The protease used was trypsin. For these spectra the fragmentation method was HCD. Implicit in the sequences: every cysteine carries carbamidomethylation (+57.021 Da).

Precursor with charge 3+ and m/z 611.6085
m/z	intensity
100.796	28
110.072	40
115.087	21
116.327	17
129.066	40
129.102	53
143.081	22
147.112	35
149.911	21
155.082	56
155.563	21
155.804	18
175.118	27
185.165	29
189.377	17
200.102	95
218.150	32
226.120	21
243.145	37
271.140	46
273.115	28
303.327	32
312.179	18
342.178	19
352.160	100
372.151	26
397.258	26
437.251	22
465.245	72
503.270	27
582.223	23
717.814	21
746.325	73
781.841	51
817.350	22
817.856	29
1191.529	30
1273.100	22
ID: AGAAAGGDAAEEEKEEEAK (0.90)
Mods: none
Elemental formula: C73H117N21O34
Calculated monoisotopic mass: 1831.8072 Da
Error: -1.9 ppm
Intensity explained: 44%
Bond coverage: 8 of 18
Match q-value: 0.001
Neutral mass: 1831.804 Da
Cleavage: one end was not made by the enzyme
Residues the ladder does not order: A1-G2, G7-A9, A10-E17
Peak assignments:
147.112	y1
218.150	y2
1191.529	y10
717.814	y13++
746.325	y14++
781.841	y15++
817.350	y16++
129.066	b2
200.102	b3
271.140	b4
342.178	b5
129.102	y1-H2O
243.145	a4
817.856	y16++ isotope